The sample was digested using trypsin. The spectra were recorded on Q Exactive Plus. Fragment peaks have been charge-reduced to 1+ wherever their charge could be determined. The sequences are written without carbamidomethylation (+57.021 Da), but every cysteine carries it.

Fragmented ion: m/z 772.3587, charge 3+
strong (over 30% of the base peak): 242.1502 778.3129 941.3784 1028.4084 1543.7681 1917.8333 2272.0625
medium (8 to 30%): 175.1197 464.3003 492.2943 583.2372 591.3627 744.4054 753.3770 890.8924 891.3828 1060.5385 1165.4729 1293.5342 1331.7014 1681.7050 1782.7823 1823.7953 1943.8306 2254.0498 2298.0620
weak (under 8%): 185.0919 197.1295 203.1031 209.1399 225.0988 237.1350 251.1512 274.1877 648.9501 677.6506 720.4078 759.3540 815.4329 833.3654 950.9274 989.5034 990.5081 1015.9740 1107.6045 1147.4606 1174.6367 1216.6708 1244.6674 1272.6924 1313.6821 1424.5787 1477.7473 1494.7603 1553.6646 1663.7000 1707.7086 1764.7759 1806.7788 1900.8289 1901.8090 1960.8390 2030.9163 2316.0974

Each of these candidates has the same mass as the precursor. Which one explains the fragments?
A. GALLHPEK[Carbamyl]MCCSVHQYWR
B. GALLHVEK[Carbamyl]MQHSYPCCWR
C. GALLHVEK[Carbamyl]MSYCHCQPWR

The answer is B.

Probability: 0.90
Matched peaks: 175.1197 [y1] | 209.1399 [int. HV-CO] | 225.0988 [int. HS] | 237.1350 [int. HV] | 242.1502 [b3] | 251.1512 [int. LH] | 464.3003 [a5] | 492.2943 [b5] | 583.2372 [y8 2+] | 591.3627 [b6] | 720.4078 [b7] | 778.3129 [y5] | 941.3784 [y6] | 1028.4084 [y7] | 1147.4606 [y8-H2O] | 1165.4729 [y8] | 1293.5342 [y9] | 1424.5787 [y10] | 1707.7086 [y12-NH3] | 1806.7788 [y13-NH3] | 1823.7953 [y13] | 1943.8306 [y14-NH3] | 1960.8390 [y14]